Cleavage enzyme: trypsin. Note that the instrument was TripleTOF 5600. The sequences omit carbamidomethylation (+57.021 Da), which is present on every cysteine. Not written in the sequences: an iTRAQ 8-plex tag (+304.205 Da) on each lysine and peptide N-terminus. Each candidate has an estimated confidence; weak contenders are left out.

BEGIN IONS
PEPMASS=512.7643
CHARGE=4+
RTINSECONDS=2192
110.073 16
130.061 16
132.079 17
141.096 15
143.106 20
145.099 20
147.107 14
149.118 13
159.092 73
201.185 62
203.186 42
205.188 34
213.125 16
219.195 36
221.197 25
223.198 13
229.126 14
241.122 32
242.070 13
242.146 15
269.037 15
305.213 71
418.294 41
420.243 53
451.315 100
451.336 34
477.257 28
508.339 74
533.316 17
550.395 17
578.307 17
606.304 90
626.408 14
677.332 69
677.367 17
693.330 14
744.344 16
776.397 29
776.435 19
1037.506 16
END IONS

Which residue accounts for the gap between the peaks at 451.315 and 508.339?
Difference 57.024, in line with glycine (G) (residue mass 57.021).

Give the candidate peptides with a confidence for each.
* DGEAVWFGCDVGK [almost certain]

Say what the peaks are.
imm. W 159.092 | whole tag 305.213 | b1 420.243 | y1 451.315 | b2 477.257 | y2 508.339 | a3 578.307 | b3 606.304 | b4 677.332 | b5 776.397